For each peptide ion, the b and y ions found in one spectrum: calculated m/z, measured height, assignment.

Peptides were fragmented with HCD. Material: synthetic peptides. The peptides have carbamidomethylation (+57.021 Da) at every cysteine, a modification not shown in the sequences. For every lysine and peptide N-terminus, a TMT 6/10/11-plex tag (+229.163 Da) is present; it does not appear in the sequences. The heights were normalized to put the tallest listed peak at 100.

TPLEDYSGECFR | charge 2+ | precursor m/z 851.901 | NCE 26
175.119, 10.0 <y1> / 322.187, 2.0 <y2> /
331.218, 100.0 <b1> / 482.218, 13.0 <y3> /
541.355, 6.0 <b3> / 668.282, 2.0 <y5> /
670.397, 11.0 <b4> / 686.796, 17.0 <y11++> /
785.424, 57.0 <b5> / 918.377, 62.0 <y7> /
948.488, 6.0 <b6> / 1033.404, 12.0 <y8> /
1035.520, 5.0 <b7> / 1092.541, 2.0 <b8> /
1162.447, 9.0 <y9> / 1221.584, 13.0 <b9> /
1275.531, 3.0 <y10> / 1372.584, 95.0 <y11> /
1381.614, 5.0 <b10> / 1528.683, 4.0 <b11>

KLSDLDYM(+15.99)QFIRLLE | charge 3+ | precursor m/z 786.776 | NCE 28
261.145, 9.5 <y2> / 394.276, 4.8 <b3++> /
451.789, 90.4 <b4++> / 508.331, 14.3 <b5++> /
530.330, 9.5 <y4> / 565.845, 100.0 <b6++> /
643.414, 9.5 <y5> / 647.376, 19.0 <b7++> /
720.894, 23.8 <b8++> / 784.923, 19.0 <b9++> /
790.482, 9.5 <y6> / 858.458, 14.3 <b10++> /
915.000, 9.5 <b11++> / 918.541, 4.8 <y7> /
1106.134, 9.5 <b14++> / 1228.639, 19.0 <y9> /
1456.750, 4.8 <y11>

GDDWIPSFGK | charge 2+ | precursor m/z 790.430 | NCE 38
287.192, 4.0 <b1> / 376.276, 10.0 <y1> /
402.219, 18.0 <b2> / 433.297, 16.0 <y2> /
517.246, 100.0 <b3> / 580.366, 9.0 <y3> /
667.398, 6.0 <y4> / 703.325, 40.0 <b4> /
764.450, 63.0 <y5> / 816.409, 18.0 <b5> /
877.534, 4.0 <y6> / 1000.494, 1.0 <b7> /
1063.614, 3.0 <y7>

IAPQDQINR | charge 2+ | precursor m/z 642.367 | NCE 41
175.119, 50.0 <y1> / 289.162, 12.0 <y2> /
343.254, 87.0 <b1> / 402.246, 8.0 <y3> /
414.291, 100.0 <b2> / 435.725, 3.0 <y7++> /
511.344, 3.0 <b3> / 530.305, 88.0 <y4> /
639.403, 16.0 <b4> / 645.331, 8.0 <y5> /
754.430, 41.0 <b5> / 773.390, 4.0 <y6> /
870.443, 30.0 <y7> / 882.488, 16.0 <b6> /
941.480, 30.0 <y8> / 995.572, 2.0 <b7>

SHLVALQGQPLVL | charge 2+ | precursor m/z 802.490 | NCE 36
231.170, 22.6 <y2> / 317.202, 8.1 <b1> /
344.254, 3.2 <y3> / 425.771, 40.3 <b6++> /
441.307, 29.0 <y4> / 454.261, 48.4 <b2> /
489.800, 64.5 <b7++> / 518.311, 53.2 <b8++> /
567.345, 77.4 <b3> / 582.340, 59.7 <b9++> /
630.867, 14.5 <b10++> / 666.414, 95.1 <b4> /
737.451, 100.0 <b5> / 850.535, 67.7 <b6> /
978.593, 25.8 <b7> / 1035.615, 21.0 <b8> /
1163.673, 33.9 <b9>

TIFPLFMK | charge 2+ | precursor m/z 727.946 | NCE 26
331.218, 33.0 <b1> / 376.276, 20.0 <y1> /
432.764, 3.0 <y5++> / 444.302, 62.0 <b2> /
506.299, 4.0 <y6++> / 507.316, 18.0 <y2> /
591.370, 100.0 <b3> / 654.385, 14.0 <y3> /
688.423, 3.0 <b4> / 767.469, 6.0 <y4> /
801.507, 12.0 <b5> / 864.521, 98.0 <y5> /
948.576, 10.0 <b6> / 1011.590, 45.0 <y6> /
1079.616, 8.0 <b7> / 1124.674, 19.0 <y7>

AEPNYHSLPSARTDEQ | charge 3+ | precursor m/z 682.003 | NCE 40
147.076, 4.0 <y1> / 301.207, 15.0 <b1> /
430.250, 74.0 <b2> / 452.212, 1.0 <y8++> /
471.238, 12.0 <b6++> / 514.754, 17.0 <b7++> /
527.303, 10.0 <b3> / 641.346, 100.0 <b4> /
648.295, 3.0 <y5> / 719.332, 4.0 <y6> /
804.409, 68.0 <b5> / 806.364, 8.0 <y7> /
903.417, 68.0 <y8> / 1016.501, 14.0 <y9> /
1103.533, 28.0 <y10> / 1240.592, 4.0 <y11>

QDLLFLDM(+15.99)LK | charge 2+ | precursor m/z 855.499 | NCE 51
358.229, 20.0 <b1> / 376.276, 11.0 <y1> /
473.256, 100.0 <b2> / 489.360, 4.0 <y2> /
586.340, 25.0 <b3> / 699.424, 12.0 <b4> /
846.492, 3.0 <b5>

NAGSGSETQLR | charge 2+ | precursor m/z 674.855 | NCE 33
175.119, 100.0 <y1> / 344.213, 83.3 <b1> /
415.250, 66.7 <b2> / 472.272, 16.7 <b3> /
517.309, 66.7 <y4> / 703.357, 33.3 <b6> /
790.405, 16.7 <y7> / 832.400, 83.3 <b7> /
877.437, 16.7 <y8> / 933.448, 50.0 <b8> /
934.459, 83.3 <y9> / 1005.496, 66.7 <y10> /
1061.506, 66.7 <b9> / 1174.590, 16.7 <b10>

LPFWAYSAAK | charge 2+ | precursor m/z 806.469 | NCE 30
343.254, 100.0 <b1> / 376.276, 12.0 <y1> /
440.307, 3.0 <b2> / 447.313, 13.0 <y2> /
518.350, 8.0 <y3> / 587.375, 11.0 <b3> /
605.382, 22.0 <y4> / 635.345, 9.0 <y9++> /
768.445, 21.0 <y5> / 773.455, 12.0 <b4> /
839.482, 18.0 <y6> / 844.492, 9.0 <b5> /
1007.555, 5.0 <b6> / 1025.562, 8.0 <y7> /
1165.624, 3.0 <b8> / 1172.630, 4.0 <y8> /
1236.661, 3.0 <b9> / 1269.683, 74.0 <y9>

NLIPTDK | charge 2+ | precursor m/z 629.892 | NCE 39
344.213, 100.0 <b1> / 376.276, 46.0 <y1> /
457.297, 85.0 <b2> / 491.303, 9.0 <y2> /
570.381, 31.0 <b3> / 592.350, 8.0 <y3> /
689.403, 62.0 <y4> / 802.487, 6.0 <y5> /
883.509, 2.0 <b6> / 915.571, 2.0 <y6>

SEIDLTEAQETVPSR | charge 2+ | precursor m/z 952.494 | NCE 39
175.119, 27.0 <y1> / 262.151, 3.0 <y2> /
317.202, 27.0 <b1> / 359.204, 50.0 <y3> /
446.245, 68.0 <b2> / 458.272, 15.0 <y4> /
559.329, 47.0 <b3> / 674.356, 100.0 <b4> /
688.362, 7.0 <y6> / 787.440, 26.0 <b5> /
816.421, 7.0 <y7> / 887.458, 28.0 <y8> /
888.488, 23.0 <b6> / 1016.501, 9.0 <y9> /
1017.530, 24.0 <b7> / 1088.567, 14.0 <b8> /
1117.548, 10.0 <y10> / 1216.626, 6.0 <b9> /
1230.632, 27.0 <y11> / 1345.668, 11.0 <b10> /
1458.743, 4.0 <y13>

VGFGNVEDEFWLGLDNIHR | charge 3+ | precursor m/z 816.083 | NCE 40
175.119, 42.0 <y1> / 312.178, 16.0 <y2> /
329.239, 21.0 <b1> / 386.260, 15.0 <b2> /
412.722, 1.0 <y7++> / 425.262, 7.0 <y3> /
533.328, 29.0 <b3> / 539.305, 52.0 <y4> /
590.350, 23.0 <b4> / 654.332, 17.0 <y5> /
704.393, 100.0 <b5> / 767.416, 9.0 <y6> /
803.461, 32.0 <b6> / 824.437, 75.0 <y7> /
932.504, 19.0 <b7> / 937.521, 41.0 <y8> /
1047.531, 49.0 <b8> / 1123.601, 17.0 <y9> /
1176.573, 40.0 <b9> / 1270.669, 5.0 <y10> /
1323.642, 12.0 <b10> / 1399.712, 1.0 <y11> /
1514.739, 1.0 <y12>

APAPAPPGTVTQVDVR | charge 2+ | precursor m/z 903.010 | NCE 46
175.119, 41.0 <y1> / 274.187, 100.0 <y2> /
301.207, 62.0 <b1> / 389.214, 3.0 <y3> /
398.260, 18.0 <b2> / 469.297, 24.0 <b3> /
488.283, 2.0 <y4> / 536.293, 2.0 <y10++> /
616.341, 3.0 <y5> / 637.387, 15.0 <b5> /
717.389, 6.0 <y6> / 816.457, 3.0 <y7> /
917.505, 2.0 <y8> / 974.527, 5.0 <y9> /
1071.579, 7.0 <y10> / 1168.632, 4.0 <y11> /
1239.669, 1.0 <y12> / 1336.722, 2.0 <y13>